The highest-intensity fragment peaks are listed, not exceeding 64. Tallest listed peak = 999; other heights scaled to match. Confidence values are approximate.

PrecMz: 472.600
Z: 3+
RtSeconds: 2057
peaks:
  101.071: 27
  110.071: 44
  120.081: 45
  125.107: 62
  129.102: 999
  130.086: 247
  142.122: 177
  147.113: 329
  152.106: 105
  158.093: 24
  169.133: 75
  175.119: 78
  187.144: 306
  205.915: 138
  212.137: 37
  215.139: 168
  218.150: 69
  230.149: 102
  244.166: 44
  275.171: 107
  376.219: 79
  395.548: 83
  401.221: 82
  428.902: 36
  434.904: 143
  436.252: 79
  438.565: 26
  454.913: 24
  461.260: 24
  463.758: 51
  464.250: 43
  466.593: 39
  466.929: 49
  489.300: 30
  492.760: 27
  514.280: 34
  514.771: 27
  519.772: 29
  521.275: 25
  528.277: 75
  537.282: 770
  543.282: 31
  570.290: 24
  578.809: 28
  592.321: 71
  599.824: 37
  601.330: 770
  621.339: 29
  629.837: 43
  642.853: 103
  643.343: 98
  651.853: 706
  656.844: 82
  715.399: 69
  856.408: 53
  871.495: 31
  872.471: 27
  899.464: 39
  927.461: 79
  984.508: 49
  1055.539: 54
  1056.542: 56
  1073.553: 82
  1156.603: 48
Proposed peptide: LTKSDRPELTGAK (99%)
Mods: none | Elemental formula: C60H106N18O21 | Calculated mass: 1414.7780 Da | Share of listed intensity explained: 76% | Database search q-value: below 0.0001 | Stretches of unproven order: S4-D5, P7-E8
Identified fragments:
y1-18 129.102
y10^2 537.282
y11^2 601.330
y12^2 651.853
y1 147.113
a2 187.144
y1-17 130.086
b2 215.139
y12^3 434.904
y3 275.171
y12-18^2 642.853
TK internal 230.149
y12-17^2 643.343
y11^3 401.221
y10 1073.553
y4 376.219
y8^2 436.252
y11-18^2 592.321
y2 218.150
y7 715.399
y10-18 13C 1056.542
y10-18 1055.539
parent-18^3 13C 466.929
b8^2 464.250
parent-18^3 466.593
b11^2 599.824
TK-18 internal 212.137
y8 871.495
y5 489.300

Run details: Organisms in this study: Homo sapiens and Mus musculus. Digest: trypsin. Analysis was carried out on Q Exactive.